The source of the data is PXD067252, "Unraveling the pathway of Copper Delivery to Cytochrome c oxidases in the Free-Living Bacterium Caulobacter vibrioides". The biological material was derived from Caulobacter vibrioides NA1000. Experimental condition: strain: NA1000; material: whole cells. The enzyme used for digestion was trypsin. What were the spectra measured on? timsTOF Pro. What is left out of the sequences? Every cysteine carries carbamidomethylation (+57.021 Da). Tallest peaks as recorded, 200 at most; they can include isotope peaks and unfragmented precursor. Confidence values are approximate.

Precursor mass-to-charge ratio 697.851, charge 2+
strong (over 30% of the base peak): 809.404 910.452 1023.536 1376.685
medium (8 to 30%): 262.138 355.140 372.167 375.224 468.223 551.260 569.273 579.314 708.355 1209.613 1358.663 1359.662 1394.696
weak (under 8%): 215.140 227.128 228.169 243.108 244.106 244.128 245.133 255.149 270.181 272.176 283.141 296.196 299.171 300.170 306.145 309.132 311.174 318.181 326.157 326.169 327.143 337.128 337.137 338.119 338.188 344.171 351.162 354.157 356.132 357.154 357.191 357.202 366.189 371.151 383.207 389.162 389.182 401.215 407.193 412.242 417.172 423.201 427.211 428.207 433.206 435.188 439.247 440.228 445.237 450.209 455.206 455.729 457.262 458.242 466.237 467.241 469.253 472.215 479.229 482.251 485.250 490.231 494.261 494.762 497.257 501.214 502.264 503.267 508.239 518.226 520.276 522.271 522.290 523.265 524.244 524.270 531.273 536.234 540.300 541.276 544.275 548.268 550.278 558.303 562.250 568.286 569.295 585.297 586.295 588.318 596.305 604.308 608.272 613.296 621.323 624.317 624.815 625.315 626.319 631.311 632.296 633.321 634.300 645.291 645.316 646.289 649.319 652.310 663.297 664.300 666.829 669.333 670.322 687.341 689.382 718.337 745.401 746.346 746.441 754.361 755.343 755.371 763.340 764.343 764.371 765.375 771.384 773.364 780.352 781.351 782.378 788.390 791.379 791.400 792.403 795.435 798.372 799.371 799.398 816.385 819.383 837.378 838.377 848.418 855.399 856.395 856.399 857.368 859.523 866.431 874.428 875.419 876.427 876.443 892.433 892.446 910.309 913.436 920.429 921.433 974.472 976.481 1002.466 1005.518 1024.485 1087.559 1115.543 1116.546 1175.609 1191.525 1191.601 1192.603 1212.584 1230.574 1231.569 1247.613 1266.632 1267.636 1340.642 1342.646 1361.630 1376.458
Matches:
1. QGWLTTEGFLDK - 99%
Modified residues: none | Elemental formula: C64H95N15O20 | Cleavages seen: 10 of 11 | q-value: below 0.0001
Interpreted peaks: {"262.138": "y2", "375.224": "y3", "522.290": "y4", "579.314": "y5", "708.355": "y6", "809.404": "y7", "910.452": "y8", "455.729": "y8^2", "1023.536": "y9", "1209.613": "y10", "1266.632": "y11", "372.167": "b3", "485.250": "b4", "586.295": "b5", "687.341": "b6", "816.385": "b7", "244.128": "y2-18", "791.400": "y7-18", "892.446": "y8-18", "1005.518": "y9-18", "1191.601": "y10-18", "596.305": "y10-18^2", "624.815": "y11-18^2", "354.157": "b3-18", "355.140": "b3-17", "467.241": "b4-18", "468.223": "b4-17", "568.286": "b5-18", "569.273": "b5-17", "669.333": "b6-18", "670.322": "b6-17", "798.372": "b7-18", "855.399": "b8-18", "1002.466": "b9-18", "1115.543": "b10-18", "1230.574": "b11-18", "344.171": "a3", "558.303": "a5", "788.390": "a7", "1394.696": "prec", "215.140": "internal LT", "244.106": "internal GW", "272.176": "internal WL-28", "300.170": "internal WL", "318.181": "internal GFL", "357.191": "internal GWL", "383.207": "internal WLT-18", "401.215": "internal WLT", "433.206": "internal GFLD", "435.188": "internal TEGF", "458.242": "internal GWLT", "502.264": "internal WLTT", "569.295": "b5-18 iso1", "625.315": "y11-18^2 iso1", "792.403": "y7-18 iso1", "799.371": "b7-18 iso1", "856.395": "b8-18 iso1", "856.399": "b8-18 iso1", "1116.546": "b10-18 iso1", "1192.603": "y10-18 iso1", "1231.569": "b11-18 iso1", "1267.636": "y11 iso1"}